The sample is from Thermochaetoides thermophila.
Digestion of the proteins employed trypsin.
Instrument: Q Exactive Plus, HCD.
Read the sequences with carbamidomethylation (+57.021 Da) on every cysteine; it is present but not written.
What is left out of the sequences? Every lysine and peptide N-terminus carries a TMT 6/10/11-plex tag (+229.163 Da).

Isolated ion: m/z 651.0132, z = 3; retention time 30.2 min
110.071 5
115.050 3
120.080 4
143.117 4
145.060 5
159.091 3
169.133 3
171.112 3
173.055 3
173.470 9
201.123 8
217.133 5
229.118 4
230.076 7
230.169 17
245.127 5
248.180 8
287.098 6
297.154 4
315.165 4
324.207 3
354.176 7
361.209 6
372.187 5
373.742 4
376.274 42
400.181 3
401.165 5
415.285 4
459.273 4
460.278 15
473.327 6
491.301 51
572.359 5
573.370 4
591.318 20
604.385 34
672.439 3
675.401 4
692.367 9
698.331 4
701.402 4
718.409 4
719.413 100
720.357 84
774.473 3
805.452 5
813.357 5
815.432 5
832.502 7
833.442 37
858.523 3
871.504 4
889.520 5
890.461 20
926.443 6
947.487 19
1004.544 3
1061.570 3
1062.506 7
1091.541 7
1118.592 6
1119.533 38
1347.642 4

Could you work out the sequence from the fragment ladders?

Given a precursor m/z of 651.0132 and a charge of 3+, the neutral mass equals 1950.018 Da.

y series (read from the C-terminus; start 19.018, water plus a proton):
y1 376.274: +357.256 = K(+229.16)
y2 491.301: +115.027 = D
y3 604.385: +113.084 = L/I
y4 719.413: +115.028 = D
y5 832.502: +113.089 = L/I
y6 889.520: +57.018 = G
y7 1004.544: +115.024 = maybe D
y8 1061.570: +57.026 = G
y9 1118.592: +57.022 = G
From the last y ion up to MH+: 832.43 = unidentified residues

Take a proton (1.007) as the start and read the b series from the N-terminus:
b1 361.209: +360.202 = M with the terminal +229.16
b2 460.278: +99.069 = V
b3 591.318: +131.040 = M
b4 720.357: +129.039 = E
b5 833.442: +113.085 = L/I
b6 890.461: +57.019 = G
b7 947.487: +57.026 = G
b8 1062.506: +115.019 = maybe D
b9 1119.533: +57.027 = G
b11 1347.642: +228.109 = a gap (could be D + L/I, or E + V, or M + P, in either order)
From the last b ion up to MH+ less water: 585.37 = unidentified residues

So far the sequence reads MVMELGG<gap 115.019>GLDLDK, with masses in place of the unread parts. L is written for L/I.

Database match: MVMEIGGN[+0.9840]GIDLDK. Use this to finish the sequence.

115.019 Da is N[+0.9840], whose residues add up to 115.027.
Whole peptide: calculated 1950.021 Da, measured 1950.018.

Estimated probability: 99%
What each peak is:
m/z 719.413: y4
m/z 720.357: b4
m/z 491.301: y2
m/z 376.274: y1
m/z 1119.533: b9
m/z 833.442: b5
m/z 604.385: y3
m/z 591.318: b3
m/z 890.461: b6
m/z 947.487: b7
m/z 230.169: tag ion
m/z 460.278: b2
m/z 692.367: a4
m/z 201.123: int ID-CO
m/z 1091.541: a9
m/z 230.076: int GGN[+0.9840]
m/z 832.502: y5
m/z 1062.506: b8
m/z 361.209: b1
m/z 287.098: int GGN[+0.9840]G
m/z 1118.592: y9
m/z 145.060: int GN[+0.9840]-CO
m/z 889.520: y6
m/z 815.432: b5-H2O
m/z 401.165: int N[+0.9840]GID
m/z 805.452: a5
m/z 871.504: y6-H2O
m/z 1347.642: b11
m/z 229.118: int ID
m/z 701.402: y4-H2O
m/z 143.117: int IG-CO
m/z 173.055: int GN[+0.9840]
m/z 1061.570: y8
m/z 171.112: int IG
m/z 1004.544: y7
m/z 115.050: int GG